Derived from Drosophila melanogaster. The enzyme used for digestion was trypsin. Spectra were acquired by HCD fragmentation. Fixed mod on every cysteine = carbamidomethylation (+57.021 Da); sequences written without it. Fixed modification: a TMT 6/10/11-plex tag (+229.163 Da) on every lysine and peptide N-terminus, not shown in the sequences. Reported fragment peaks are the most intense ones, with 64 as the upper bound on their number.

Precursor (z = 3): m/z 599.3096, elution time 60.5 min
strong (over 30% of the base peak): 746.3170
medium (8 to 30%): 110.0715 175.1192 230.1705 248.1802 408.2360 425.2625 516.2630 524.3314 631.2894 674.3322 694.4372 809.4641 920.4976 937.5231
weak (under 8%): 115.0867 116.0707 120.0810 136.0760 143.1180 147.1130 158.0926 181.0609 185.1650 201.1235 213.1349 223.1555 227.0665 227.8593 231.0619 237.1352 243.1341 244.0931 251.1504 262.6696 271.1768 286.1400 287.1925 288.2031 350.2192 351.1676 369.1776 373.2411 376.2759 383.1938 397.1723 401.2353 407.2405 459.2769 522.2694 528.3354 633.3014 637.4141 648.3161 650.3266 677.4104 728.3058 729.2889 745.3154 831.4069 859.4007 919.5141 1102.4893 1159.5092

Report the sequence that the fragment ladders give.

A neutral mass of 1794.907 Da follows from the precursor at m/z 599.3096 with charge 3+.

Reading the y ions from the C-terminus, with water plus a proton (19.018) as the start:
y1 175.1192: +156.1014 = R
y2 288.2031: +113.0839 = L/I
y3 425.2625: +137.0594 = H
y4 524.3314: +99.0689 = V
y5 637.4141: +113.0827 = L/I
y6 694.4372: +57.0231 = G
y7 809.4641: +115.0269 = D
y8 937.5231: +128.0590 = Q
The whole peptide (MH+) lies 858.39 above the last y ion, matching an unresolved gap

Reading from the N-terminal end, the b series starts at a proton (1.007):
b1 287.1925: +286.1852 = G with the terminal +229.16
b2 401.2353: +114.0428 = N
b3 516.2630: +115.0277 = D
b4 631.2894: +115.0264 = D
b5 746.3170: +115.0276 = D
b6 859.4007: +113.0837 = L/I
b8 1102.4893: +243.0886 = a gap, perhaps D + Q, or E + N, or G + W
b9 1159.5092: +57.0199 = G

Matched peptide: GNDDDIQDGLVHIR. Calculated mass: 1794.906 Da. The ladders do not distinguish L from I.

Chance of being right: 99%
Peaks accounted for:
m/z 175.1192: y1 +R
m/z 288.2031: y2 +I
m/z 425.2625: y3 +H
m/z 213.1349: y3++
m/z 524.3314: y4 +V
m/z 262.6696: y4++
m/z 637.4141: y5 +L
m/z 694.4372: y6 +G
m/z 809.4641: y7 +D
m/z 937.5231: y8 +Q
m/z 287.1925: b1 +G
m/z 401.2353: b2 +N
m/z 516.2630: b3 +D
m/z 631.2894: b4 +D
m/z 746.3170: b5 +D
m/z 859.4007: b6 +I
m/z 1102.4893: b8 +QD
m/z 1159.5092: b9 +G
m/z 158.0926: y1-NH3
m/z 271.1768: y2-NH3
m/z 408.2360: y3-NH3
m/z 677.4104: y6-NH3
m/z 919.5141: y8-H2O
m/z 920.4976: y8-NH3
m/z 728.3058: b5-H2O
m/z 729.2889: b5-NH3
m/z 373.2411: a2
m/z 831.4069: a6
m/z 223.1555: int. HI-CO
m/z 231.0619: int. DD
m/z 237.1352: int. VH
m/z 244.0931: int. QD
m/z 251.1504: int. HI
m/z 286.1400: int. DGL
m/z 350.2192: int. LVH
m/z 407.2405: int. GLVH
m/z 110.0715: imm(H)
m/z 230.1705: cleaved tag